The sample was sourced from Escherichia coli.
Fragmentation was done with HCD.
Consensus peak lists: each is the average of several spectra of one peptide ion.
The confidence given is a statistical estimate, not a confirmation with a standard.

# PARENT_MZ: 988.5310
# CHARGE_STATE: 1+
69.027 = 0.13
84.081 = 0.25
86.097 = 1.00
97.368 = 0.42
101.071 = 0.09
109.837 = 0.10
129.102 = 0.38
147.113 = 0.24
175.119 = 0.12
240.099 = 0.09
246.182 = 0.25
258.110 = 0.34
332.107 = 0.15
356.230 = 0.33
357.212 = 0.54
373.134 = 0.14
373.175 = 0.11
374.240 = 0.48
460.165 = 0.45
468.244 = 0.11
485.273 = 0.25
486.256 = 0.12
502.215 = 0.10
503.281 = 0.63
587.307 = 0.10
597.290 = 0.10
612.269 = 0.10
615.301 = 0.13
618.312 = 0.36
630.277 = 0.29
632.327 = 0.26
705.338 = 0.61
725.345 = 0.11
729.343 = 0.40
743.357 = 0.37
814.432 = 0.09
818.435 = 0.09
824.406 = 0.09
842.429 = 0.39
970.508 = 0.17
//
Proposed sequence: LGISDEQVK
Assignment confidence: firm
Also possible: -
Calculated mass: 987.5237 Da; Bonds covered: 7 of 8; Stretches of unproven order: L1-G2
Ions assigned: Imm-K-NH3 = 84.081, Imm-L/I = 86.097, Imm-Q = 101.071, y1-H2O = 129.102, y1 = 147.113, internal EQ-H2O = 240.099, y2 = 246.182, internal EQ = 258.110, internal SDE = 332.107, y3-H2O = 356.230, internal DEQ = 373.134, internal GISD = 373.175, y3 = 374.240, internal SDEQ = 460.165, b5-H2O = 468.244, y4-H2O = 485.273, b5 = 486.256, y4 = 503.281, a6 = 587.307, b6-H2O = 597.290, b6 = 615.301, y5 = 618.312, y6 = 705.338, b7-H2O = 725.345, b7 = 743.357, a8 = 814.432, y7 = 818.435, b8-H2O = 824.406, b8 = 842.429